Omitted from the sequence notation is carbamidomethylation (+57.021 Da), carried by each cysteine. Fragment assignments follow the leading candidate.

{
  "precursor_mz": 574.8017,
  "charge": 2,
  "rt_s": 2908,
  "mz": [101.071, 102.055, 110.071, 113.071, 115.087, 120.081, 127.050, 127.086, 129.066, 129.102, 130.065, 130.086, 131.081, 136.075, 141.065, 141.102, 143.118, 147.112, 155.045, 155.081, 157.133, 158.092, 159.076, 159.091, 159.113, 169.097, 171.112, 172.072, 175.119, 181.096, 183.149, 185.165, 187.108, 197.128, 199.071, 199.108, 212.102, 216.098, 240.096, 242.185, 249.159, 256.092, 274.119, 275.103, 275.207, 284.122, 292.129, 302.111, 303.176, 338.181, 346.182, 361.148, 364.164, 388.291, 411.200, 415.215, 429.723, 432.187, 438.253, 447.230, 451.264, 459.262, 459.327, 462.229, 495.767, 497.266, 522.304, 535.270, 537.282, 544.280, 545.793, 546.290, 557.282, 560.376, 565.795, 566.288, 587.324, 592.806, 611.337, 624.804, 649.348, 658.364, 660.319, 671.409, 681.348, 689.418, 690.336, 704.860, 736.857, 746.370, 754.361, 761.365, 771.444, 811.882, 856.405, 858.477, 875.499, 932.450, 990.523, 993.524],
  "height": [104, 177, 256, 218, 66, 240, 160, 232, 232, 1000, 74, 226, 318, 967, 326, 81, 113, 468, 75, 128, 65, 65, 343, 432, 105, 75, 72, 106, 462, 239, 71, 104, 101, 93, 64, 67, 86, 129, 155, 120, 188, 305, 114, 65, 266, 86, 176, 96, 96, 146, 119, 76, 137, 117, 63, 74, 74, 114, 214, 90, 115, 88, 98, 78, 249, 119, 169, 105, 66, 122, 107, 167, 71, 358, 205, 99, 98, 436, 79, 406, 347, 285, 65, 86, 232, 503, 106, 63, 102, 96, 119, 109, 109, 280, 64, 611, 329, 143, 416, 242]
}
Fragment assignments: 102.055 -> Imm-E, 129.102 -> y1-H2O+, 130.086 -> y1-NH3+, 131.081 -> a2+, 141.065 -> b2-H2O+, 147.112 -> y1+, 159.076 -> b2+, 159.091 -> Imm-W, 256.092 -> b3-H2O+, 275.207 -> y2+, 388.291 -> y3+, 415.215 -> ETAL internal, 438.253 -> y7++, 459.327 -> y4+, 495.767 -> y8++, 537.282 -> y9-H2O++, 546.290 -> y9++, 560.376 -> y5+, 565.795 -> prec-H2O++, 566.288 -> prec-NH3++, 671.409 -> y6-H2O+, 689.418 -> y6+, 858.477 -> y7-NH3+, 875.499 -> y7+, 990.523 -> y8+
Top hit: GTDWETALKK
Confidence: 99%
Elemental formula: C51H81N13O17
Mass error: +1.3 ppm
Explained intensity: 40%
Bond coverage: 9 of 9
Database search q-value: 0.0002
Residues whose order the peaks leave open: none

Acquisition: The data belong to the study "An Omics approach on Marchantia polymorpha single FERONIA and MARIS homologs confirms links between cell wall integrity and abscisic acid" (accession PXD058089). Sample from Marchantia polymorpha. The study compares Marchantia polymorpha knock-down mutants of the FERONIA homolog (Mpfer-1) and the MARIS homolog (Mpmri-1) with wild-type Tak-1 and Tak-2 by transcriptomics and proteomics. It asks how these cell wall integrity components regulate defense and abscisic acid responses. Sample details: run type: fraction series; material: thallus with rhizoids; pooled conditions: Tak-1, Tak-2, Mpfer-1, Mpmri-1; extract: strong cation exchange fractionation; fraction: SCX fraction 8. Peptides were generated by digestion with trypsin. Data were collected with HCD fragmentation on Q Exactive Plus.